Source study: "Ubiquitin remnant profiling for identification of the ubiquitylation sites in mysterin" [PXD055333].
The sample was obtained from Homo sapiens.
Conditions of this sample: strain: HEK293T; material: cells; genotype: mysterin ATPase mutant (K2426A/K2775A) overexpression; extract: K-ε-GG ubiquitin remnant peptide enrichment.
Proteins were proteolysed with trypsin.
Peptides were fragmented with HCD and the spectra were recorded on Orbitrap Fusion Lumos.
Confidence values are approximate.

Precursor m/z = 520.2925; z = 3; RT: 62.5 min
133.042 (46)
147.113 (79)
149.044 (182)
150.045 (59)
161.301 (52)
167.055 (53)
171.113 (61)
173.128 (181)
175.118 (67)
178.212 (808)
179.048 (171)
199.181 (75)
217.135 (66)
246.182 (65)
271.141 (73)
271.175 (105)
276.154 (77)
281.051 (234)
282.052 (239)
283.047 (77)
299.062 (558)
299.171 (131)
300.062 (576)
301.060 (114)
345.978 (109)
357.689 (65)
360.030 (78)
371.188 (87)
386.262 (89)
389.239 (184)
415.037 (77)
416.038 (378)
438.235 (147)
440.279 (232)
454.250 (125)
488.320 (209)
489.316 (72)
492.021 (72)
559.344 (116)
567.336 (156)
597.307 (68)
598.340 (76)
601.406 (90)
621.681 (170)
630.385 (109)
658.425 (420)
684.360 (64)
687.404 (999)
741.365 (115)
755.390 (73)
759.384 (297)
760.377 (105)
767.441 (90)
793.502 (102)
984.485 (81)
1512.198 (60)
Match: MK(+114.04)AINSLGAGIIEK (very high)
Theoretical neutral mass: 1557.8549 Da
Mass error: +0.5 ppm
Bonds covered: 7 of 13
Protein match: Lysine-specific histone demethylase 2 (KDM1B, Q8NB78)
Protein's organism: Homo sapiens
Peaks accounted for:
ion	m/z
y1	147.11
b4-NH3++	271.14
y5-H2O++	271.18
y2	276.15
AIN internal	299.17
b6-H2O++	371.19
y3	389.24
y5	559.34
y6	630.39
y7	687.40
b6-H2O	741.37
b6	759.38